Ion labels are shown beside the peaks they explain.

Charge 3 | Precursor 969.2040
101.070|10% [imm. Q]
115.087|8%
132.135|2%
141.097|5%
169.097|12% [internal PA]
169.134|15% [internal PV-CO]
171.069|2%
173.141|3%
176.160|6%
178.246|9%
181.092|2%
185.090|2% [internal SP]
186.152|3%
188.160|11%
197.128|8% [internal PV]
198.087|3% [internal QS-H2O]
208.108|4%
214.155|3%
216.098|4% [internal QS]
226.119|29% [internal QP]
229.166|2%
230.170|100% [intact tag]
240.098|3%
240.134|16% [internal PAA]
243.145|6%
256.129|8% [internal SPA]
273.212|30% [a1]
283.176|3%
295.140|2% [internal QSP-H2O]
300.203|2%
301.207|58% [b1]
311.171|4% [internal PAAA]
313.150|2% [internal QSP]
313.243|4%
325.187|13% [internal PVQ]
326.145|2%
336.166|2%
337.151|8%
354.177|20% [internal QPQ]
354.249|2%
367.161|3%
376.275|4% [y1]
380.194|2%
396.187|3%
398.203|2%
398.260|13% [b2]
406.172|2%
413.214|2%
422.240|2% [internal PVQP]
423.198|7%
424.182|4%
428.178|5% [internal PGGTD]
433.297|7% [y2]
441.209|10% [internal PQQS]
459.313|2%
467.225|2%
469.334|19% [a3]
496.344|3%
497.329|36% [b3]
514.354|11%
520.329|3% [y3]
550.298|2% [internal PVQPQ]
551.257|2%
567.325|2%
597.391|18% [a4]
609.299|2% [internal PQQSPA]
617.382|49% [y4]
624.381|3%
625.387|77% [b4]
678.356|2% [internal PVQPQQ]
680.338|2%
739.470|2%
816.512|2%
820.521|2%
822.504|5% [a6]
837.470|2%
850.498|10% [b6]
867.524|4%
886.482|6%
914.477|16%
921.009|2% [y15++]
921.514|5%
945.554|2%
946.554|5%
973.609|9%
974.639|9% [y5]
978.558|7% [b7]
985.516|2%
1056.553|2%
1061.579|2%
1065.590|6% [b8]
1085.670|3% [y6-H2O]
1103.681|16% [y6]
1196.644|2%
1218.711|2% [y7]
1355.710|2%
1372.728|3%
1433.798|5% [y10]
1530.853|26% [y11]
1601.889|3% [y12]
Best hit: (+229.16)-APVQPQQSPAAAPGGTDEK(+229.16)PSGK(+229.16) (confidence 0.99)
Formula: C118[13C]12H212N31[15N]3O40; Precursor error: -0.4 ppm; Explained intensity: 76%; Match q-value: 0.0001; Measured neutral mass: 2904.590 Da; Residues the ladder does not order: P5-Q6, P9-A11, G14-T16

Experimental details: Biological source: Homo sapiens. The sample: material: secretome (cell culture supernatant). The sample was digested using trypsin. The instrument was Q Exactive.